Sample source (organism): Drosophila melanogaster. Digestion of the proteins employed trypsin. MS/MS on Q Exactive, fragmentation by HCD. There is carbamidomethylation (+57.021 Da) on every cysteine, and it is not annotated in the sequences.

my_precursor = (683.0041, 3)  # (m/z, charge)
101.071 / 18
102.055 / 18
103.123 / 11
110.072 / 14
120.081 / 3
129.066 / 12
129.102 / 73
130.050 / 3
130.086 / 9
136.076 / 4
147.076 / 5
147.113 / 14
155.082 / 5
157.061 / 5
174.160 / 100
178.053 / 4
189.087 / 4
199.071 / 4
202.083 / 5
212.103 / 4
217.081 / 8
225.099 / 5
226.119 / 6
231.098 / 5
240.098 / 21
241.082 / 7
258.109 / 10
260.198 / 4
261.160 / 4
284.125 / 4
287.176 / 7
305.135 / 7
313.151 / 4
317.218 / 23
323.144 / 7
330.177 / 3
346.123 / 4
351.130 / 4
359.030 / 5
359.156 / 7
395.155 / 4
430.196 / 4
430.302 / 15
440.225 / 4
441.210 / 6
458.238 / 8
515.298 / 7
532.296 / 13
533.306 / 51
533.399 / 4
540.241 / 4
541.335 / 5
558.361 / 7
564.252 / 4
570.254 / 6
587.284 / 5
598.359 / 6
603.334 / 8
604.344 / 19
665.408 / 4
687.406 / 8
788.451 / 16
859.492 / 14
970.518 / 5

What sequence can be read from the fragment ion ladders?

Converting the precursor at m/z 683.0041 (3+) to neutral mass gives 2045.990 Da.

Beginning at water plus a proton (19.018), read the y ions from the C-terminus:
y1 147.113: +128.095 = K
y2 260.198: +113.085 = L/I
y3 317.218: +57.020 = G
y4 430.302: +113.084 = L/I
y5 558.361: +128.059 = Q
y6 687.406: +129.045 = E
y7 788.451: +101.045 = T
y8 859.492: +71.041 = A
From the end of the y ladder to the whole peptide (MH+): 1187.51 = an unassigned stretch

b series, N-terminal residue first, counted from a proton (1.007):
b2 202.083: +201.076 = a gap that fits N + S (order open)
b3 330.177: +128.094 = K
b4 458.238: +128.061 = Q
b5 587.284: +129.046 = E

b 587.284 plus y 859.492 differs from the neutral mass plus two protons by 601.23 = an unassigned stretch

Combined: (201.076 Da)KQE(601.23 Da)ATEQLGLK. These steps give only the mass of each gap. Mass does not tell L from I, so L stands for either.

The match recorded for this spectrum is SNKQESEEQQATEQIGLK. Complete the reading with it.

201.076 = SN (calculated 201.075)
601.23 = SEEQQ (calculated 601.234)
The whole peptide comes to 2045.987 Da, against 2045.990 measured.

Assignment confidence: 0.99
Explained peaks:
129.102  y1-H2O
317.218  y3
102.055  imm(E)
101.071  imm(Q)
788.451  y7
430.302  y4
859.492  y8
147.113  y1
130.086  y1-NH3
458.238  b4
687.406  y6
558.361  y5
359.156  internal TEQ
441.210  b4-NH3
570.254  b5-NH3
587.284  b5
541.335  y5-NH3
970.518  y9-NH3
202.083  b2
313.151  b3-NH3
440.225  b4-H2O
260.198  y2
346.123  internal ESE
430.196  internal QATE
330.177  b3